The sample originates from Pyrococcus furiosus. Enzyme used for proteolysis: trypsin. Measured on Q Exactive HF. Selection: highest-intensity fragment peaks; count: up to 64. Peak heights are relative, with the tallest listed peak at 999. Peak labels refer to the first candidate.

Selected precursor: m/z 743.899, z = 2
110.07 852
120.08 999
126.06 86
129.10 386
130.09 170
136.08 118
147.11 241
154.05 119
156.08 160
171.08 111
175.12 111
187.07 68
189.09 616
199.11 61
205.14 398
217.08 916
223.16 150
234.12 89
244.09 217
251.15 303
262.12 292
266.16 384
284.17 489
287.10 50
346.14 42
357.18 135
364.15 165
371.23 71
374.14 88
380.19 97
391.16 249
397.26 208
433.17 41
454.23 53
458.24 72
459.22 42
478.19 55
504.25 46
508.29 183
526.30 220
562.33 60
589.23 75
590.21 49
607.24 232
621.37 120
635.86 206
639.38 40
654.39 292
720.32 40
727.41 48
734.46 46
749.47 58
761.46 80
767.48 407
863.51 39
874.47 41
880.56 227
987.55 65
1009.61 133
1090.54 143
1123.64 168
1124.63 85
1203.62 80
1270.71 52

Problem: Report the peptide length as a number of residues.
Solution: The peptide has 12 residues.

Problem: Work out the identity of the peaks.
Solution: y1 +K (147.11), y2 +H (284.17), y3 +I (397.26), y4 +E (526.30), y5 +K (654.39), y6 +I (767.48), y7 +I (880.56), y8 +E (1009.61), y9 +N (1123.64), y9++ (562.33), y10 +F (1270.71), y10++ (635.86), b2 +SE (217.08), b3 +F (364.15), b4 +N (478.19), b5 +E (607.24), b6 +I (720.32), b9 +IKE (1090.54), b10 +I (1203.62), y1-H2O (129.10), y1-NH3 (130.09), y2-H2O (266.16), y4-H2O (508.29), y6-H2O (749.47), b3-H2O (346.14), b5-H2O (589.23), b5-NH3 (590.21), a2 (189.09), int IH-CO (223.16), int FN-CO (234.12), int NE (244.09), int IH (251.15), int FN (262.12), int NEI (357.18), int IKE (371.23), int EIH (380.19), int EFN (391.16), int FNEI (504.25), H immonium (110.07), F immonium (120.08)

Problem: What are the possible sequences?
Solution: SEFNEIIKEIHK
Match probability: 0.99